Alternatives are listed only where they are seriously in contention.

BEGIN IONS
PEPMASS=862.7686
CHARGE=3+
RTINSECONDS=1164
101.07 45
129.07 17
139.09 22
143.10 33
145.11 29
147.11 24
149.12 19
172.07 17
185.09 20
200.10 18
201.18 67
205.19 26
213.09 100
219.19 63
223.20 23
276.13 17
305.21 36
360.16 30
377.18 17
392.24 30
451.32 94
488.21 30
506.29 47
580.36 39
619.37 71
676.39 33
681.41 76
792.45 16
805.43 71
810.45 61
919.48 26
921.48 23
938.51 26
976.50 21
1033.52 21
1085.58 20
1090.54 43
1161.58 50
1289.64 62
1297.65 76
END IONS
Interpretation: [iTRAQ8plex]-SNLGEGGGGGAQPDFQETEK[iTRAQ8plex]
Posterior probability: 99%
Error: +0.8 ppm
Matched intensity: 78%
Bond coverage: 17 of 19
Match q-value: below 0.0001
Protein match: Trafficking regulator of GLUT4 (SLC2A4) 1a (A0A3Q1G2F0)
Protein positions: 12-31
Organism: Acanthochromis polyacanthus
Precursor neutral mass: 2585.284 Da
Order taken from the database: P13-D14
Explained peaks: 213.09 -> int PD | 451.32 -> y(1) | 1297.65 -> y(8) | 681.41 -> y(3) | 619.37 -> b(3) | 805.43 -> b(5) | 1289.64 -> b(12) | 810.45 -> y(4) | 1161.58 -> b(11) | 506.29 -> b(2) | 101.07 -> Imm-Q | 1090.54 -> b(10) | 580.36 -> y(2) | 305.21 -> whole tag | 676.39 -> b(4) | 360.16 -> int PDF | 488.21 -> int QPDF | 392.24 -> b(1) | 919.48 -> b(7) | 938.51 -> y(5) | 921.48 -> y(5)-NH3 | 1033.52 -> b(9) | 976.50 -> b(8) | 1085.58 -> y(6) | 185.09 -> int PD-CO | 200.10 -> int AQ | 172.07 -> int GGG | 129.07 -> int GA | 276.13 -> int FQ

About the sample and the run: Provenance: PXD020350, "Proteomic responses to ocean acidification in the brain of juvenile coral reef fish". The biological material was derived from Acanthochromis polyacanthus. Sample details: material: whole brain; time: juvenile, 5 weeks old; extract: protein, tryptic peptides, SCX fractionated; mixed channels: control and elevated CO2 (short-term, long-term, inter-generational) for sensitive and tolerant parental phenotypes. Enzyme used for proteolysis: trypsin. For these measurements the instrument was Q Exactive HF.